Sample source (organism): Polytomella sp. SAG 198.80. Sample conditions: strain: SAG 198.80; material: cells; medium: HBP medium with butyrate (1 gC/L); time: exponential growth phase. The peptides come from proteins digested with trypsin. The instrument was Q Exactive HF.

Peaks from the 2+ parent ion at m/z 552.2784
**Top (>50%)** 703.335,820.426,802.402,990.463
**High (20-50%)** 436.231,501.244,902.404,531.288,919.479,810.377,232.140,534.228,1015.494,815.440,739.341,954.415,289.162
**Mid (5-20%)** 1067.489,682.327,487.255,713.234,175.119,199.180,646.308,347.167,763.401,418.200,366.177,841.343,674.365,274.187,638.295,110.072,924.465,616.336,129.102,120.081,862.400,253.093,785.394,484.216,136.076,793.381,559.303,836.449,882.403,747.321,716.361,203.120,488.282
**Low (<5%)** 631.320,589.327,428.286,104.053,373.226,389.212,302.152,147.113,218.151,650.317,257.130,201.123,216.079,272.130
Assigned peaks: {"y1 +R": 175.119, "y2 +G": 232.140, "y3 +N[Deamidated]": 347.167, "y4 +A": 418.200, "y5 +L": 531.288, "y6 +D": 646.308, "y7 +G": 703.335, "y8 +V": 802.402, "y10 +GM": 990.463, "b3 +IGM": 302.152, "imm(M)": 104.053}
Interpretation: IGMVGDLAN[Deamidated]GR (99%)
Elemental formula: C45H78N14O16S
Calculated monoisotopic mass: 1102.5441 Da
Matched intensity: 31%
Bond coverage: 9 of 10
From protein: aspartate carbamoyltransferase (PPAR00522_LOCUS6711, A0A7S0YB25)
Precursor neutral mass: 1102.542 Da
Order not fixed by the main ion series: G2-M3